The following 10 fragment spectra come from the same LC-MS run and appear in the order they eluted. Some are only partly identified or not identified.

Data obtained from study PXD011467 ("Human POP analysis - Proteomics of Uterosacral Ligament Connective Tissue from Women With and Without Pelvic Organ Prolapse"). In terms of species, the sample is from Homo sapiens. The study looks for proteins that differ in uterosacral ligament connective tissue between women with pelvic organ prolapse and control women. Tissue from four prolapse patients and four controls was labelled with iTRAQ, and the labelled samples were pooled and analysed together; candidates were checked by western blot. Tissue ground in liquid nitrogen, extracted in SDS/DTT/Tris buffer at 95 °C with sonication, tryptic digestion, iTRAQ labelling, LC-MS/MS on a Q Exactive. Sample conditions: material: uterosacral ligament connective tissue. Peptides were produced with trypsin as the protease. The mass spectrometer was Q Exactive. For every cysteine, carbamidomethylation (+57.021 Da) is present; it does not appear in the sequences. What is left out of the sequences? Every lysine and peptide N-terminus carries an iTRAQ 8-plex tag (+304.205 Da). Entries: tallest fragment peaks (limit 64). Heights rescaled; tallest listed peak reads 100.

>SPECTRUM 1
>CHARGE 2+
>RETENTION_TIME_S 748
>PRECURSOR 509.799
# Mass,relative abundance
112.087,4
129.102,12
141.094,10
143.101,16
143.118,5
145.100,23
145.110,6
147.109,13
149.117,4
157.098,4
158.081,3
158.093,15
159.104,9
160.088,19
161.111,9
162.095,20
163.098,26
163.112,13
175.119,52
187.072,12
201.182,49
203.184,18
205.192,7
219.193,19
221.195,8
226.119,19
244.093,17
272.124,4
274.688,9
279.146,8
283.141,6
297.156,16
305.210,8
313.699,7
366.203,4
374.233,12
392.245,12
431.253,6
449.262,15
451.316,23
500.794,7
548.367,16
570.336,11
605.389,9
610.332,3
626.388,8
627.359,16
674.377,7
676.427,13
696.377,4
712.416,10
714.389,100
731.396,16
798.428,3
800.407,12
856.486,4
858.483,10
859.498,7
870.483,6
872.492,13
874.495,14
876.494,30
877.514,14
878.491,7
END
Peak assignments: y1 (175.119); y5 (570.336); y6 (627.359); b1 (392.245); b2 (449.262); b4 (674.377); b5 (731.396); y1-NH3 (158.093); y6-NH3 (610.332); b2-H2O (431.253); prec-H2O++ (500.794); immonium R-NH3 (112.087); whole tag (305.210)
Leading candidate: SGPQGIR
Chance of being right: 0.98
Calculated monoisotopic mass: 1017.5874 Da
Intensity explained: 19%
Bonds covered: 5 of 6
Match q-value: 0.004
Taxon: Homo sapiens

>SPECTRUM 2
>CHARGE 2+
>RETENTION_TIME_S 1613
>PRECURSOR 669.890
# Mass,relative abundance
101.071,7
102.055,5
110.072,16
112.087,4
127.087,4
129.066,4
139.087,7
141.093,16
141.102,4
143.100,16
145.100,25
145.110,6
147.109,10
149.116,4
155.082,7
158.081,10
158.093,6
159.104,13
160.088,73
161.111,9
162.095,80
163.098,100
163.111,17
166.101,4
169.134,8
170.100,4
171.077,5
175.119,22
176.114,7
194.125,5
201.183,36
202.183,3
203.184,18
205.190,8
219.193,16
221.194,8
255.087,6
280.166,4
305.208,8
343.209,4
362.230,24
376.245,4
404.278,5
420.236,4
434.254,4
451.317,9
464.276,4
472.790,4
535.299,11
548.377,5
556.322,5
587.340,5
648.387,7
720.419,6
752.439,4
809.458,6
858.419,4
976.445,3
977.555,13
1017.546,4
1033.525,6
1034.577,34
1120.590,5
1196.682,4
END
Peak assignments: y1 (175.119); y6 (556.322); y8 (752.439); y9 (809.458); y11 (977.555); b1 (362.230); b4 (587.340); y1-NH3 (158.093); immonium R-NH3 (112.087)
Leading candidate: GPAGPVGPVGAR
Chance of being right: 0.75

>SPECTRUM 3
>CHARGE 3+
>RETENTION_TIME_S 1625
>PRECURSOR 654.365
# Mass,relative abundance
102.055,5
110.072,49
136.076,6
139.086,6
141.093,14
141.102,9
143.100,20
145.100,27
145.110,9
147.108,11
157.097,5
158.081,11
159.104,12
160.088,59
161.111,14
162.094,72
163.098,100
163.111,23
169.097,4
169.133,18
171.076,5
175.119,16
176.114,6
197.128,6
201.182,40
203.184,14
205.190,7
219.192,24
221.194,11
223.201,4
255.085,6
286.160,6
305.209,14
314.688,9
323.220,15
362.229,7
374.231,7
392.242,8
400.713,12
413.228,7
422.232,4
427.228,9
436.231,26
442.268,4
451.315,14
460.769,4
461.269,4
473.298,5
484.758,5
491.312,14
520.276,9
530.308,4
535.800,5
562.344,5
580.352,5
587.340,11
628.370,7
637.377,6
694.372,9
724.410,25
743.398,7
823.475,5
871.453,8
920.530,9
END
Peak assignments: y1 (451.315); y2 (580.352); y3 (637.377); y4 (724.410); y5 (823.475); y6 (920.530); y6++ (460.769); b1 (392.242); b2 (491.312); b3 (628.370); b3++ (314.688); b4 (743.398); b5++ (400.713); b6 (871.453); b6++ (436.231); b7++ (484.758); b8++ (520.276); y2-H2O (562.344); b2-H2O (473.298); b6-H2O++ (427.228); immonium E (102.055); immonium H (110.072); whole tag (305.209); y6++ isotope (461.269)
Leading candidate: SVHN[+0.9840]GAPAPVSGEK isolated at M+2
Chance of being right: 0.90
Calculated monoisotopic mass: 1958.0683 Da
Intensity explained: 29%
Bonds covered: 13 of 13
Taxon: Homo sapiens

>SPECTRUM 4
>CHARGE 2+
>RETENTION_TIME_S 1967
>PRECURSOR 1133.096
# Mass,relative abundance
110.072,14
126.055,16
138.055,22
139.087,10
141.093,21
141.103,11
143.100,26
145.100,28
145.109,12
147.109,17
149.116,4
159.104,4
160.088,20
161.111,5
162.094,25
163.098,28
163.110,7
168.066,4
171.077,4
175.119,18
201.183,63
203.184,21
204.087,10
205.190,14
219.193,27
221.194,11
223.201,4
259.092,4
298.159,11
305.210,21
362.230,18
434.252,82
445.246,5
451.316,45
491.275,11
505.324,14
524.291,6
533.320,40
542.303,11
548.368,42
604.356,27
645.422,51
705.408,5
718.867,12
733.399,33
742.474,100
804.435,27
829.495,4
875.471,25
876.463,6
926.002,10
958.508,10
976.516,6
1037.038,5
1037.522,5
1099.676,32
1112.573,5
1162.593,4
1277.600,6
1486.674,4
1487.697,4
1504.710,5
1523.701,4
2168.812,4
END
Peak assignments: y1 (451.316); y2 (548.368); y3 (645.422); y4 (742.474); y5 (829.495); b1 (434.252); b2 (533.320); b3 (604.356); b4 (733.399); b5 (804.435); b6 (875.471); b7 (976.516); b9 (1162.593); b10 (1277.600); b7-H2O (958.508); b13-H2O (1504.710); a2 (505.324); a4 (705.408); whole tag (305.210)
Leading candidate: EVAEAATGEDASSPPPK isolated at M+1
Chance of being right: 0.99
Calculated monoisotopic mass: 2263.1793 Da
Intensity explained: 48%
Bonds covered: 14 of 16
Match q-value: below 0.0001
Taxon: Homo sapiens

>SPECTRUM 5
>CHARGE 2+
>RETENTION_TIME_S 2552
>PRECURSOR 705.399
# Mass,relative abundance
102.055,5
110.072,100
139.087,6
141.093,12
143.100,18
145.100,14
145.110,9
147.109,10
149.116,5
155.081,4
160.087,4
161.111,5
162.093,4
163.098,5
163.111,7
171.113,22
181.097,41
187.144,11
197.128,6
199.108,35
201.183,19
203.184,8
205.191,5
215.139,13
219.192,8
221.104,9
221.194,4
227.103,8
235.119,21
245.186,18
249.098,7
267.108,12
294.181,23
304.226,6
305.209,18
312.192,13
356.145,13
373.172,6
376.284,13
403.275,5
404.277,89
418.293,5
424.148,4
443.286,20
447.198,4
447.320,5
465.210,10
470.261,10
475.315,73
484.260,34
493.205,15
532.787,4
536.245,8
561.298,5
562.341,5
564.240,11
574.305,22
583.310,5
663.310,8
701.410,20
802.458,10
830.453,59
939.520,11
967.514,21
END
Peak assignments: y2 (245.186); y4 (443.286); b1 (404.277); b2 (475.315); b4 (701.410); b5 (830.453); b6 (967.514); b6++ (484.260); b7++ (532.787); b8++ (583.310); y5-H2O (562.341); b8-H2O++ (574.305); a1 (376.284); a2 (447.320); a5 (802.458); a6 (939.520); int PT-CO (171.113); int PT-H2O (181.097); int TL-CO (187.144); int TL-H2O (197.128); int PT (199.108); int TL (215.139); int PE (227.103); int HP (235.119); int EH-H2O (249.098); int EH (267.108); int PTL-H2O (294.181); int PTL (312.192); int PEE (356.145); int EHPT (465.210); int PEEH (493.205); immonium E (102.055); immonium H (110.072)
Leading candidate: VAPEEHPTLL
Chance of being right: 0.99
Calculated monoisotopic mass: 1408.7869 Da
Intensity explained: 76%
Bonds covered: 7 of 9
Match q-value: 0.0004

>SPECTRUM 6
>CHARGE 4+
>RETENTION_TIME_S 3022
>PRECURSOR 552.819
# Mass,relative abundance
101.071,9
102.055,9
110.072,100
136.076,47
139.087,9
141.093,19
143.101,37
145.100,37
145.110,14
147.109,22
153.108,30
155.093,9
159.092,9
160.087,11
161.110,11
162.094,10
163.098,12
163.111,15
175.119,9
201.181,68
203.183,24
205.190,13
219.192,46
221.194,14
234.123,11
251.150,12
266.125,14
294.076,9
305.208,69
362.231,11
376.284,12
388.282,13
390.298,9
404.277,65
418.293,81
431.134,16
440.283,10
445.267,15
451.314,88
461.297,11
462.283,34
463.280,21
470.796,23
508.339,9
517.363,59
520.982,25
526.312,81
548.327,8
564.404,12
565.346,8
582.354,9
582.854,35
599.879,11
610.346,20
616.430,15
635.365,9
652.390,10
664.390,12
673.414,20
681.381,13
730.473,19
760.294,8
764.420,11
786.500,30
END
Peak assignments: y1 (451.314); y3 (652.390); b1 (404.277); b4 (673.414); b5 (786.500); b6++ (462.283); b7++ (526.312); b8++ (582.854); b9++ (664.390); y2-NH3 (548.327); y3-NH3 (635.365); a1 (376.284); immonium Q (101.071); immonium H (110.072); immonium Y (136.076)
Leading candidate: VPTAIHQLYLDSNK isolated at M+1
Chance of being right: 0.99
Calculated monoisotopic mass: 2206.2571 Da
Intensity explained: 37%
Bonds covered: 9 of 13
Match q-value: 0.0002
Taxon: Homo sapiens

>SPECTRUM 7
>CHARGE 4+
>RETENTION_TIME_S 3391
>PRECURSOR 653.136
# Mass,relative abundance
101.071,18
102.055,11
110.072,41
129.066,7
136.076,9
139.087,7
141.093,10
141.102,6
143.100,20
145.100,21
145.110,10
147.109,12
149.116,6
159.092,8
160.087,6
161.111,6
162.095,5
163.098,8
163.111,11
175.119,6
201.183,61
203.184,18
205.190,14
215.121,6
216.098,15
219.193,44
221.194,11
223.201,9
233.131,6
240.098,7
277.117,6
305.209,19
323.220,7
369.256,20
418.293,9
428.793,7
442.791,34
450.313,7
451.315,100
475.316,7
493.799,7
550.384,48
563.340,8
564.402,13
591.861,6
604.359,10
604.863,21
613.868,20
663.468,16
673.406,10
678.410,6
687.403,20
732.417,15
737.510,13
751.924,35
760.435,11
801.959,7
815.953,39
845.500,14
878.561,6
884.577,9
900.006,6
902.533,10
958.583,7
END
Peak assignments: y1 (451.315); y2 (550.384); y3 (663.468); y5 (878.561); b1 (737.510); b1++ (369.256); b2 (884.577); b2++ (442.791); b5++ (563.340); b6++ (613.868); b7++ (687.403); b8++ (751.924); b9++ (815.953); b6-H2O++ (604.863); int SQ (216.098); int FE (277.117); immonium Q (101.071); immonium E (102.055); whole tag (305.209)
Leading candidate: KFPSGTFEQVSQLVK isolated at M+2
Chance of being right: 0.99
Calculated monoisotopic mass: 2606.5200 Da
Intensity explained: 46%
Bonds covered: 11 of 14
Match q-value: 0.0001
Taxon: Homo sapiens

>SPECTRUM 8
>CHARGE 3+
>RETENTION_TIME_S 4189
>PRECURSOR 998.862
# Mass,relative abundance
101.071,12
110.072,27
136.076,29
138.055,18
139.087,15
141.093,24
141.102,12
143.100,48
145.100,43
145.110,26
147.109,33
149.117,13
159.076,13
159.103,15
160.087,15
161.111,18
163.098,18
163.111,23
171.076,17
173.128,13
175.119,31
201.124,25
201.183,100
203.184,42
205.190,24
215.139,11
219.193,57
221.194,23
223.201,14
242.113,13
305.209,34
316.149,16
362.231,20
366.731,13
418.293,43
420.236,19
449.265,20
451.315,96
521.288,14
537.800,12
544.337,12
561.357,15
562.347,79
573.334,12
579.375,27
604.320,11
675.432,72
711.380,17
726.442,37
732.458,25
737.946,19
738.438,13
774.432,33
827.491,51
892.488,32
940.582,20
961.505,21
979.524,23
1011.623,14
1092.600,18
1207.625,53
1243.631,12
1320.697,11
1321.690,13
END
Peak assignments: y1 (451.315); y2 (579.375); y3 (726.442); y4 (827.491); y5 (940.582); y6 (1011.623); b1 (362.231); b2 (449.265); b3 (562.347); b4 (675.432); b5 (732.458); b6 (892.488); b7 (979.524); b8 (1092.600); b9 (1207.625); b10 (1320.697); b3-H2O (544.337); b7-H2O (961.505); int SID (316.149); immonium Q (101.071); whole tag (305.209); b10 isotope (1321.690)
Leading candidate: GSLLGCSIDITSAADSEAITFQK isolated at M+2
Chance of being right: 0.99
Calculated monoisotopic mass: 2991.5684 Da
Intensity explained: 42%
Bonds covered: 16 of 22
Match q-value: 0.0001
Taxon: Homo sapiens

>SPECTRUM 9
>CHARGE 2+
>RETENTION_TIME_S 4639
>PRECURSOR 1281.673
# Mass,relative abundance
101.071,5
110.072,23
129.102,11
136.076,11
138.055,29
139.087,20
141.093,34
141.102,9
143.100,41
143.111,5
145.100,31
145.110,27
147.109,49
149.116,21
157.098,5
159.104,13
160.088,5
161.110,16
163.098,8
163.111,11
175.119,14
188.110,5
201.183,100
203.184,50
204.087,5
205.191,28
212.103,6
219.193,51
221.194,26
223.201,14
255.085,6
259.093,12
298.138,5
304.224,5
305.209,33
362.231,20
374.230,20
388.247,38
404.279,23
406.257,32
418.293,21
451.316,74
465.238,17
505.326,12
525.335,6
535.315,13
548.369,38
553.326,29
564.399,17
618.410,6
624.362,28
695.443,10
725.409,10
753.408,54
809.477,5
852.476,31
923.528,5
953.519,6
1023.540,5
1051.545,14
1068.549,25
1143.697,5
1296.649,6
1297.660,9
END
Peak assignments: y1 (451.316); y2 (564.399); y3 (695.443); y4 (809.477); y5 (923.528); b1 (406.257); b2 (553.326); b3 (624.362); b4 (753.408); b5 (852.476); b6 (953.519); b7 (1068.549); b9 (1296.649); b2-H2O (535.315); a2 (525.335); a4 (725.409); whole tag (305.209); b9 isotope (1297.660)
Leading candidate: TFAEVTDLDNEVNNMLK isolated at M+1
Chance of being right: 0.98
Calculated monoisotopic mass: 2560.3304 Da
Intensity explained: 30%
Bonds covered: 13 of 16
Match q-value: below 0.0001
Taxon: Homo sapiens

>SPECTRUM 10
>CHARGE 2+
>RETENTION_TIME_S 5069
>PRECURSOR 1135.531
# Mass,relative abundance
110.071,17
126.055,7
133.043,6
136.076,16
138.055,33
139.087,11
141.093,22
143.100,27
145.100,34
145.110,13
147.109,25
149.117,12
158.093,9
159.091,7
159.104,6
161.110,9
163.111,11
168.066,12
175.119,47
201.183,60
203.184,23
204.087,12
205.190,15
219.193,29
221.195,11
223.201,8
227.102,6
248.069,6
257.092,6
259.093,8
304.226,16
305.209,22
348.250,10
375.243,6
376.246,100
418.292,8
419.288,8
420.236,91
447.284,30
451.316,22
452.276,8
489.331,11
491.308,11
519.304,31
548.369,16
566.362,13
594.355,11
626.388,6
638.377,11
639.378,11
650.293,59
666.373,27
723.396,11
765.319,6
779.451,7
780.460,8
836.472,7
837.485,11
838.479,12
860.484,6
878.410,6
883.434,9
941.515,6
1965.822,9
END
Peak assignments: y1 (175.119); y5 (650.293); y6 (765.319); y7 (878.410); b1 (376.246); b2 (447.284); b3 (594.355); b4 (723.396); b5 (883.434); y1-NH3 (158.093); a1 (348.250); a2 (419.288); a3 (566.362); immonium C(cam) (133.043); immonium Y (136.076)
Leading candidate: AAFECMYTLLDSCLDR isolated at M+1
Chance of being right: 0.99
Calculated monoisotopic mass: 2268.0532 Da
Intensity explained: 30%
Bonds covered: 9 of 15
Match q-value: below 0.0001
Taxon: Homo sapiens